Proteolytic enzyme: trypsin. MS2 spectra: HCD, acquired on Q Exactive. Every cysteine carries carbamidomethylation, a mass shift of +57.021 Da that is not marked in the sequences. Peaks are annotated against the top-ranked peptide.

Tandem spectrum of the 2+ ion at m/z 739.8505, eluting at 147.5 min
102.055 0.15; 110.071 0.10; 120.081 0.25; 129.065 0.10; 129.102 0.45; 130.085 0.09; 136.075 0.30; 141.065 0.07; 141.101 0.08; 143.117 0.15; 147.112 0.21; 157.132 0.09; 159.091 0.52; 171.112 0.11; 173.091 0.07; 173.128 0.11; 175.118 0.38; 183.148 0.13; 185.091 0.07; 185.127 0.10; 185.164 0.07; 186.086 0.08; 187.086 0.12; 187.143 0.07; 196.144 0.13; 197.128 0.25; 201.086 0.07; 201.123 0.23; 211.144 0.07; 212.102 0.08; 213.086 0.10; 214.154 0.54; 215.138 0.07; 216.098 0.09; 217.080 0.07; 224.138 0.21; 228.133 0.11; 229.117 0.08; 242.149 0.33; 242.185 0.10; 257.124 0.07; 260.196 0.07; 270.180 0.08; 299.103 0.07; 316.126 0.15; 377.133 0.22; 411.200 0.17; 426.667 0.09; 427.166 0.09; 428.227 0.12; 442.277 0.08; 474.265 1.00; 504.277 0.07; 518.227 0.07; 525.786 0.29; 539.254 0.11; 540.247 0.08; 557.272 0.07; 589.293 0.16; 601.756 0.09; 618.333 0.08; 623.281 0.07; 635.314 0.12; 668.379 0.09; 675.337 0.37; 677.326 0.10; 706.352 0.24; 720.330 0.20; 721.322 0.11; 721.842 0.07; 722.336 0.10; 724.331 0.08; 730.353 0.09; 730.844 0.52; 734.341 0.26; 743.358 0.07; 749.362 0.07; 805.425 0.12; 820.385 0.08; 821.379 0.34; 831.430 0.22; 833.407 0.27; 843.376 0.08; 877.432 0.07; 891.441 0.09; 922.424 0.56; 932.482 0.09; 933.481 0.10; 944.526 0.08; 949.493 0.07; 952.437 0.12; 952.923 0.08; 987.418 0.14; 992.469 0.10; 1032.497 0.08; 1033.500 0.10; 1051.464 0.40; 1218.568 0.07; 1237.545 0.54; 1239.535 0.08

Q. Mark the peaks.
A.
m/z 102.055: imm. E
m/z 159.091: imm. W
m/z 175.118: y1
m/z 214.154: a2
m/z 224.138: b2-H2O
m/z 242.149: b2
m/z 428.227: b3
m/z 474.265: y4
m/z 539.254: b4-H2O
m/z 540.247: b4-NH3
m/z 557.272: b4
m/z 589.293: y5
m/z 720.330: y6
m/z 730.844: precursor-H2O(2+)
m/z 821.379: y7
m/z 922.424: y8
m/z 987.418: b8-H2O
m/z 1051.464: y9
m/z 1237.545: y10

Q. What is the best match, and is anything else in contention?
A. QLWETTMDPTTR
Est. probability: 0.99